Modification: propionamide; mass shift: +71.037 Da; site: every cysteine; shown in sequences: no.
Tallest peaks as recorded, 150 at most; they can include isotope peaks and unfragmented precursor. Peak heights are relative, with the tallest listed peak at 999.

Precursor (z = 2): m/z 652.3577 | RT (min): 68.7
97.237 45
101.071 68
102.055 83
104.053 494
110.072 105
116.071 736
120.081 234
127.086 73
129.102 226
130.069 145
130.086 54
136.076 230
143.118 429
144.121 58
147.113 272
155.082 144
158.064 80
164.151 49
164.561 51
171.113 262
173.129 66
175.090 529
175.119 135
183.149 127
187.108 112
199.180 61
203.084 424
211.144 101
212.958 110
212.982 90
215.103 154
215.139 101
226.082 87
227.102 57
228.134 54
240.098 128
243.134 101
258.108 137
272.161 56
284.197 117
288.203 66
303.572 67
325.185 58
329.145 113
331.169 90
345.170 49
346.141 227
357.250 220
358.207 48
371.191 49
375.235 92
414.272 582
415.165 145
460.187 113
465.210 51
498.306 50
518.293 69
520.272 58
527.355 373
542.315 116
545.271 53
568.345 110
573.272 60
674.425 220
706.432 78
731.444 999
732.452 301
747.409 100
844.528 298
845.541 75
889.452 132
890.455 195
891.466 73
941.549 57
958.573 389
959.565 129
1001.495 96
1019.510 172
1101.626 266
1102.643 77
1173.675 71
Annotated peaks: 147.113 y1, 357.250 y3, 414.272 y4, 527.355 y5, 674.425 y6, 731.444 y7, 844.528 y8, 958.573 y9, 1101.626 y10, 203.084 b2, 346.141 b3, 460.187 b4, 573.272 b5, 890.455 b8, 129.102 y1-18, 130.086 y1-17, 941.549 y9-17, 542.315 y10-18^2, 175.090 a2, 127.086 int GP-28, 143.118 int LG-28, 155.082 int GP, 171.113 int LG, 183.149 int PL-28, 187.108 int AE[Methyl]-28, 211.144 int PL, 215.103 int AE[Methyl], 228.134 int NL, 240.098 int E[Methyl]N-18, 258.108 int E[Methyl]N, 329.145 int AE[Methyl]N, 371.191 int E[Methyl]NL, 104.053 immonium M, 120.081 immonium F, 144.121 int LG-28 13C, 732.452 y7 13C, 891.466 b8 13C
Peptide candidates:
1. MAE[Methyl]NLGFLGPLK (0.90)
Calculated mass: 1302.7006 Da
Precursor mass error: +0.2 ppm
Precursor neutral mass: 1302.701 Da
Residues whose order the peaks leave open: M1-A2, P10-L11

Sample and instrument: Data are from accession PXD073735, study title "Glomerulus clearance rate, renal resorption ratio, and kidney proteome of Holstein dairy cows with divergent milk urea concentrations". The sample originates from Bos taurus. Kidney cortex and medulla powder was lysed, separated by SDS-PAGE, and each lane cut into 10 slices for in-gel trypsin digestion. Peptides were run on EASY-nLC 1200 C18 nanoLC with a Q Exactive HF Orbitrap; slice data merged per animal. Recorded for this sample: strain: German Holstein; material: kidney cortex and medulla; medium: total mixed ration, 15% crude protein. Proteolytic enzyme: trypsin. Measurements were performed with Q Exactive HF as the instrument.